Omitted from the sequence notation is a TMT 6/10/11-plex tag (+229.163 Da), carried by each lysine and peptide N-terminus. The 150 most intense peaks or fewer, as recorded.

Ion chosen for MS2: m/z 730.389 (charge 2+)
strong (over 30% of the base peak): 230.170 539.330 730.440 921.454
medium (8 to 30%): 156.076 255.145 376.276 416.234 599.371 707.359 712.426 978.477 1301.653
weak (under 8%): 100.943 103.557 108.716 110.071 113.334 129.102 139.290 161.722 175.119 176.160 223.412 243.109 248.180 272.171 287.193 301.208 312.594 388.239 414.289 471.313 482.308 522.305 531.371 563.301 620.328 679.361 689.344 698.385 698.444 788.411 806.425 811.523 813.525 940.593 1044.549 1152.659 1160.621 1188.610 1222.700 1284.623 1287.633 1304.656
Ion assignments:
m/z 539.33: y5
m/z 921.45: b7
m/z 230.17: intact tag
m/z 255.15: y2-NH3
m/z 978.48: b8
m/z 416.23: b2
m/z 707.36: b5
m/z 1044.55: y10
m/z 806.43: b6
m/z 175.12: y1
m/z 388.24: a2
m/z 1188.61: b10
m/z 272.17: y2
m/z 679.36: a5
m/z 482.31: y4
m/z 287.19: b1
m/z 1160.62: a10
m/z 620.33: b4
m/z 563.30: b3
m/z 522.31: y5-NH3
m/z 788.41: b6-H2O
m/z 689.34: b5-H2O
Best candidate: GEFGSVDGPLPR
How sure: secure, 99%
Competing matches: none found
Intensity explained: 57%; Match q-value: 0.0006; Protein: Transport and Golgi organization protein 1 homolog (MIA3, A0A8C0YZV3); Organism: Canis lupus; Observed mass: 1458.763 Da; Residues the ladder does not order: P9-L10

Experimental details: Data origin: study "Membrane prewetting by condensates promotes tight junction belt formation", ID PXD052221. Species of origin: Canis lupus familiaris. Sample conditions: strain: MDCK-II. Digestion protease: trypsin. The instrument used was Orbitrap Fusion Lumos.